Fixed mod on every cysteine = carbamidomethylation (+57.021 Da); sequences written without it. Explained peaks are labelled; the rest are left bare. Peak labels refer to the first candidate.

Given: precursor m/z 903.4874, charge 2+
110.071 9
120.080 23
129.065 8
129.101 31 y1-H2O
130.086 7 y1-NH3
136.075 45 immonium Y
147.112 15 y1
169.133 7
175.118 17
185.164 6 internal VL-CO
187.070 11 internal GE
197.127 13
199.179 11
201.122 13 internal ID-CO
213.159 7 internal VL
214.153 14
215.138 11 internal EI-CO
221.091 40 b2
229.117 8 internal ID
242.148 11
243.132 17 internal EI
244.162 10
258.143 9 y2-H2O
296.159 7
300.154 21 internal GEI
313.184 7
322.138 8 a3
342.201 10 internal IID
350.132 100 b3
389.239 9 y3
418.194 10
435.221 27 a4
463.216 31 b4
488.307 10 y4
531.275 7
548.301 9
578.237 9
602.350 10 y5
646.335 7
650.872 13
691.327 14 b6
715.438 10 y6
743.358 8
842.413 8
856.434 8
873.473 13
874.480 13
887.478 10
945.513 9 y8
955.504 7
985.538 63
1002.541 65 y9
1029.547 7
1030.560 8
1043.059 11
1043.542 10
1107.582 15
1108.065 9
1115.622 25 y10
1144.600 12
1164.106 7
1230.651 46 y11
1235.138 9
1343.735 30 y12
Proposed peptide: YGEIIDIGTELNVLEK
Confidence in the match: fairly confident
Modified residues: none | Monoisotopic mass: 1804.9458 Da | Error: +8.0 ppm | Intensity explained: 61% | Bond coverage: 12 of 15 | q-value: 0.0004 | Order not fixed by the main ion series: Y1-G2, T9-E10, L14-E15

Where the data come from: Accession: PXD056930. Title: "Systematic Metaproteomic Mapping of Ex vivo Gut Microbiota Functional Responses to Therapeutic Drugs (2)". Conditions of this sample: organism: human gut metagenome; material: feces (ex vivo cultured gut microbiota). Enzyme: trypsin. Mass spectrometer Orbitrap Exploris 480, fragmentation HCD.